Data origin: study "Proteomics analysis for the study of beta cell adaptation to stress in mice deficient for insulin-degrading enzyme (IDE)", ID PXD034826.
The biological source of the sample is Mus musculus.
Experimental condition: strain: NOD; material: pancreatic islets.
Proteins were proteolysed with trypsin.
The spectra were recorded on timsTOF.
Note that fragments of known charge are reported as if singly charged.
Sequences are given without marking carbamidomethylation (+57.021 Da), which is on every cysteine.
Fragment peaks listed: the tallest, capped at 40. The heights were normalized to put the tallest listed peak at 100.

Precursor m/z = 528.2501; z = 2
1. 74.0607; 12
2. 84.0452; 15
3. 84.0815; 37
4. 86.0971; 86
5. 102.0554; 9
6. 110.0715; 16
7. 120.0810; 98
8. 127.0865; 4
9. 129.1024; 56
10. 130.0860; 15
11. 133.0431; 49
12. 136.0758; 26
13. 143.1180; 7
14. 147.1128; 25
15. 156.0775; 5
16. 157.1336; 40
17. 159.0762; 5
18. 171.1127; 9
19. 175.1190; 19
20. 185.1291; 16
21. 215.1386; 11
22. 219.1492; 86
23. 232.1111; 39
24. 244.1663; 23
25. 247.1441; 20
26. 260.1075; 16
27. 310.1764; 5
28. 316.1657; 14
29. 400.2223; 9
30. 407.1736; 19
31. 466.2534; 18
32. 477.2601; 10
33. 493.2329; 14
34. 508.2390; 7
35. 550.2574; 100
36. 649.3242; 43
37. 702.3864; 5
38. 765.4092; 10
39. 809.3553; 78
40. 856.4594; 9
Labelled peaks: [(175.12, "y_1"), (493.23, "y_5"), (550.26, "y_6"), (649.32, "y_7"), (809.36, "y_8"), (247.14, "b_2"), (407.17, "b_3"), (219.15, "a_2"), (232.11, "int. VC-CO"), (260.11, "int. VC"), (120.08, "immonium F"), (133.04, "immonium C(cam)")]
Peptide call: FVCVGGSSSR (99%)
Molecular formula: C43H70N14O15S | Monoisotopic mass: 1054.4866 Da | Matched intensity: 54% | Backbone bonds with an ion: 5 of 9 | Protein match: Uridine phosphorylase 1 (Upp1, P52624) | Order taken from the database: F1-V2, G6-S9